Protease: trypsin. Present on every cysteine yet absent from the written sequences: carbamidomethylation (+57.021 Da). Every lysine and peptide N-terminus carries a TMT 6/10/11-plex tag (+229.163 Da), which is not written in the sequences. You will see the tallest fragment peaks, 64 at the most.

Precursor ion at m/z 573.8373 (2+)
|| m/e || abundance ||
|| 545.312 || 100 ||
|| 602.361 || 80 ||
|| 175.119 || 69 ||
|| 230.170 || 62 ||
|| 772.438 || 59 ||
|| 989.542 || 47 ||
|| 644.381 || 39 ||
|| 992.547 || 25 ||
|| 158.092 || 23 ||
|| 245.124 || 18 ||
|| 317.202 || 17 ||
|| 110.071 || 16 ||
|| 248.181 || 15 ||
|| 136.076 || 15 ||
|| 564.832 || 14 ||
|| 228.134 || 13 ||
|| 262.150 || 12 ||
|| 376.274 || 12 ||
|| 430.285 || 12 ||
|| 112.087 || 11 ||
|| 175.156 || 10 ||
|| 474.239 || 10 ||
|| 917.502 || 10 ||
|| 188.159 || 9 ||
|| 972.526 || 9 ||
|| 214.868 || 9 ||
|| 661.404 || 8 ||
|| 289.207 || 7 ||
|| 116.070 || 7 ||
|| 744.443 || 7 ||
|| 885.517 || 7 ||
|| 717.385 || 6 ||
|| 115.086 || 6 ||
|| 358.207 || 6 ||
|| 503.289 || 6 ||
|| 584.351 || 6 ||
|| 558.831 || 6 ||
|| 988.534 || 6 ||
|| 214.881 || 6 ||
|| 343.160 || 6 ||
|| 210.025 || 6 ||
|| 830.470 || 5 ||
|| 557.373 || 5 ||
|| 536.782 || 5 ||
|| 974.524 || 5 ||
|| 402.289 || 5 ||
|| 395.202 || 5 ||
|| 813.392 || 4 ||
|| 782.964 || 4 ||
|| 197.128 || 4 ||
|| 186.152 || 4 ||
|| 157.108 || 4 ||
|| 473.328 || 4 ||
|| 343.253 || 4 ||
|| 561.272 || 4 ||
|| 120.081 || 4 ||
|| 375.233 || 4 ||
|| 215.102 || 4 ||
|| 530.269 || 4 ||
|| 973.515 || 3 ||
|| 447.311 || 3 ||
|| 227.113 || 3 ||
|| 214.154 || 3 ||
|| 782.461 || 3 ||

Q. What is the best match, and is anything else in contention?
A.
1) SIDVQISR (99%)

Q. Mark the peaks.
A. 175.119 -> y1, 262.150 -> y2, 375.233 -> y3, 503.289 -> y4, 602.361 -> y5, 717.385 -> y6, 830.470 -> y7, 317.202 -> b1, 430.285 -> b2, 545.312 -> b3, 644.381 -> b4, 772.438 -> b5, 885.517 -> b6, 157.108 -> y1-H2O, 158.092 -> y1-NH3, 245.124 -> y2-NH3, 358.207 -> y3-NH3, 584.351 -> y5-H2O, 289.207 -> a1, 402.289 -> a2, 744.443 -> a5, 564.832 -> prec-H2O^2, 215.102 -> internal-DV, 228.134 -> internal-VQ, 343.160 -> internal-DVQ, 112.087 -> immonium R-NH3, 230.170 -> cleaved tag

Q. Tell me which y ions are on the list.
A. y1, y2, y3, y4, y5, y6 and y7.

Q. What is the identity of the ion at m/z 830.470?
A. m/z 830.470 is identified as y7, representing the last 7 residues (IDVQISR), charge 1+.